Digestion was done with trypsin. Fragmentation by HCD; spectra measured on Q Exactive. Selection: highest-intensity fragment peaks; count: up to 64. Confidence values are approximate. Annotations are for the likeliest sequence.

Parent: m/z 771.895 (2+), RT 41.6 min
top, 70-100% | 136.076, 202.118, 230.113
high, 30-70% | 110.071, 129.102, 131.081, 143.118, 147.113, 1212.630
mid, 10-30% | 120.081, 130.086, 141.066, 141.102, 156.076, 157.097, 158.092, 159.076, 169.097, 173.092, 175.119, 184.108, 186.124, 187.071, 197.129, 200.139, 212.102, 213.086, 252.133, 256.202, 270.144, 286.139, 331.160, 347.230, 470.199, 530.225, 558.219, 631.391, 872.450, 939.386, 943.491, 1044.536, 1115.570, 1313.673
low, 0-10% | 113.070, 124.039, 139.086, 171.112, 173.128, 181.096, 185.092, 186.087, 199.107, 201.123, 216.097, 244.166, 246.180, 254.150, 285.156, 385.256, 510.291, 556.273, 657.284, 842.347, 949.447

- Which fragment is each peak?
  * 120.081 = imm. F
* 129.102 = y1-H2O
* 130.086 = y1-NH3
* 131.081 = a1
* 136.076 = imm. Y
* 141.102 = int PA-CO
* 147.113 = y1
* 159.076 = b1
* 169.097 = int PA
* 171.112 = int TP-CO
* 173.092 = int AT
* 173.128 = int TV-CO
* 181.096 = int TP-H2O
* 199.107 = int TP
* 201.123 = int TV
* 202.118 = a2
* 212.102 = b2-H2O
* 216.097 = int SQ
* 230.113 = b2
* 246.180 = y2
* 252.133 = int ATP-H2O
* 270.144 = int ATP
* 331.160 = b3
* 347.230 = y3
* 510.291 = y4
* 556.273 = int PATASQ
* 872.450 = y7
* 943.491 = y8
* 1044.536 = y9
* 1115.570 = y10
* 1212.630 = y11
* 1313.673 = y12

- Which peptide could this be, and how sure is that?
  - [Carbamidomethyl]-TATPATASQFYTVK [0.85]

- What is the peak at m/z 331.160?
  The m/z 331.160 peak is b3, meaning the first 3 residues (TAT), charge 1+.